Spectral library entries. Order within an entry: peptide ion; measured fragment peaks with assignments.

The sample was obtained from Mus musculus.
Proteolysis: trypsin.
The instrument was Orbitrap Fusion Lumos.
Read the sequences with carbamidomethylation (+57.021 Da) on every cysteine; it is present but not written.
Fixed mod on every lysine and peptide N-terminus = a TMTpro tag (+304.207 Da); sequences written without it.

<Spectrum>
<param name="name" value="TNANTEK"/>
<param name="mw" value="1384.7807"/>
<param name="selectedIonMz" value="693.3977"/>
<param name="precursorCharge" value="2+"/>
<m_z>110.071 155.081 166.061 173.149 175.119 175.156 178.166 212.139 216.098 230.170 232.177 235.119 248.193 255.145 268.140 284.124 305.214 323.224 349.240 352.198 362.235 371.222 378.266 381.177 388.288 406.261 408.235 409.219 410.222 451.319 477.298 480.219 492.309 502.293 520.304 562.351 563.347 564.330 580.361 591.341 665.377 677.389 681.409 684.884 687.371 688.353 705.384 711.372 778.432 788.422 795.451 806.430 866.487 907.476 917.460 935.473 953.482 963.505 980.529 1081.575 1156.617 1194.635 1212.639 1229.658</m_z>
<int>67 46 30 52 52 35 25 26 29 503 102 88 39 67 60 54 320 39 55 58 69 62 51 38 114 248 36 28 53 473 42 317 53 44 218 37 82 41 185 164 32 48 131 40 25 25 233 26 84 35 113 100 81 39 33 149 58 38 86 63 40 25 318 999</int>
<ion>"" "" "" "" "" "" "" "" "" "" "" "" "" "" "" "" "intact tag" "" "" "" "" "" "a1" "" "" "b1" "" "" "" "y1" "" "" "a2" "b2-H2O" "b2" "y2-H2O" "a3" "" "y2" "b3" "" "a4" "y3" "prec-NH3^2+" "b4-H2O" "b4-NH3" "b4" "" "y4-NH3" "b5-H2O" "y4" "b5" "y5" "a6" "b6-H2O" "b6" "" "y6-NH3" "y6" "" "" "" "" ""</ion>
</Spectrum>
Confidence: very high, 99%

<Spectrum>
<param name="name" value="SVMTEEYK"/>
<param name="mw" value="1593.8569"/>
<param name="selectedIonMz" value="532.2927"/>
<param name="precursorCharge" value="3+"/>
<m_z>110.071 119.049 136.076 175.119 185.092 203.102 213.087 215.085 230.170 231.097 232.177 241.082 247.107 259.092 265.118 304.161 305.214 307.695 323.225 362.236 364.251 374.236 376.251 388.288 392.246 418.298 419.257 434.257 450.317 451.320 461.305 463.320 473.304 475.320 490.311 491.315 504.346 505.294 594.361 606.360 607.410 614.383 622.355 645.426 679.376 693.392 695.408 705.392 723.403 725.415 743.425 806.439 824.450 834.434 852.445 906.525 908.530 953.493 981.487 1275.728 1279.740 1283.754 1311.759 1437.874</m_z>
<int>122 31 453 60 27 77 52 71 210 99 37 68 108 45 35 41 223 31 194 45 58 61 103 83 477 69 105 46 45 999 86 174 115 129 27 780 95 30 101 50 91 443 544 32 52 29 40 329 210 68 125 47 60 80 208 83 88 27 75 50 43 90 31 82</int>
<ion>"" "" "Imm-Y" "" "" "internal TE-CO" "internal TE-H2O" "" "" "internal TE" "" "internal EE-H2O" "" "internal EE" "" "" "intact tag" "y2^2+" "" "" "a1" "" "" "" "b1" "" "" "" "" "y1" "" "a2" "b2-H2O" "" "" "b2" "" "" "a3" "" "" "y2" "b3" "" "" "" "a4" "b4-H2O" "b4" "y3-H2O" "y3" "" "a5" "b5-H2O" "b5" "" "" "a6" "b6" "" "" "" "" ""</ion>
</Spectrum>
Confidence: very high, 99%